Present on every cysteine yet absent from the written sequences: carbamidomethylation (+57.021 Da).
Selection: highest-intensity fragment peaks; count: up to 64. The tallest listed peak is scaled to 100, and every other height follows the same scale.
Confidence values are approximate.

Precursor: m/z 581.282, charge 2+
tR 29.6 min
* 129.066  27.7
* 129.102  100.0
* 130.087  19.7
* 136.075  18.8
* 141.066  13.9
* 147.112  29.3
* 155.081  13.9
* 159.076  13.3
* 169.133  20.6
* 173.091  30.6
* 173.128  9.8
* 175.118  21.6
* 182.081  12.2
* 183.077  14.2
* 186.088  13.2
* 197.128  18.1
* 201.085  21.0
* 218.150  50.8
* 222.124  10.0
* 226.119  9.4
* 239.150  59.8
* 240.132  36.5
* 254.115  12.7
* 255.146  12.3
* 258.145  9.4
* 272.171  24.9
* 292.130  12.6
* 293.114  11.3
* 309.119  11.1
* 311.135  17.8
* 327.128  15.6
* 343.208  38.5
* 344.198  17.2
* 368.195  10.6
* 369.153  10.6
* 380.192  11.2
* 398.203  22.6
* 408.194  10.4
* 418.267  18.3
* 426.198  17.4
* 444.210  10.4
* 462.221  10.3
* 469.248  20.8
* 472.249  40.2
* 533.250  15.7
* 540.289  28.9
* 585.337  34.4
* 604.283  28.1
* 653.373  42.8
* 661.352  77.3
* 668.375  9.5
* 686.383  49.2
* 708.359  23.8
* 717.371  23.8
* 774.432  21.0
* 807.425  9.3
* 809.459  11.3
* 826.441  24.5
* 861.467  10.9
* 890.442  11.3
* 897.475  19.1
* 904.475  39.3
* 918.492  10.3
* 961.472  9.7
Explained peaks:
173.09  a2
175.12  y1
183.08  b2-H2O
201.09  b2
254.12  b3-H2O
255.15  y2-NH3
272.17  y2
311.14  b4-H2O
343.21  y3
472.25  y4
585.34  y5
668.38  y6-H2O
686.38  y6
826.44  y8-CH4SO
890.44  y8
897.48  y9-CH4SO
961.47  y9
Best candidate: EAAGM[+15.9949]TLEAPR
Confidence: confident
Runners-up: n/a
Modified residues: oxidation on M5
Chemical formula: C47H80N14O18S
Calculated mass: 1160.5496 Da
Backbone bonds with an ion: 8 of 10
Protein's organism: Cupriavidus metallidurans
Likely interfering peptide: EGTGVIAGGPM[+15.9949]R, 2+, precursor 580.79. Ions: b5 444.21, y5 533.25, y6 604.28, y7 717.37

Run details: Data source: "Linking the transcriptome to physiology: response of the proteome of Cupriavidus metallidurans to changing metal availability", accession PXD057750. Sample organism: Cupriavidus metallidurans CH34. Sample details: medium: Tris-buffered mineral salt medium with sodium gluconate. Digestion: trypsin. These are HCD spectra acquired on Orbitrap Exploris 480.